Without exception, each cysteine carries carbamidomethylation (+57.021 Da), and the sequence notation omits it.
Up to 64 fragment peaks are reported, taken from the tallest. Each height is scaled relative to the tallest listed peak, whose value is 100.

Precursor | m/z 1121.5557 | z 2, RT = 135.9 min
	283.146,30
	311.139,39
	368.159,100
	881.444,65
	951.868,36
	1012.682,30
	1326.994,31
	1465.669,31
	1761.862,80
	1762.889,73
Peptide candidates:
  FYGIPVTGVLDEETKEWMK: 60%
  something else: 40%
Neutral mass: 2241.097 Da
Identified fragments: [(283.146, "a2+"), (311.139, "b2+"), (368.159, "b3+"), (881.444, "y15++"), (1761.862, "y15+")]

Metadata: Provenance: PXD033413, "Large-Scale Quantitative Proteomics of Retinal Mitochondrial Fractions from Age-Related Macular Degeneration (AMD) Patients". Taxonomy: Homo sapiens. Recorded for this sample: material: retinal pigment epithelium, organelle-enriched fraction; clinical group: no AMD (Minnesota Grading System stage 1). Protease used: trypsin. Instrument = Orbitrap Fusion Lumos.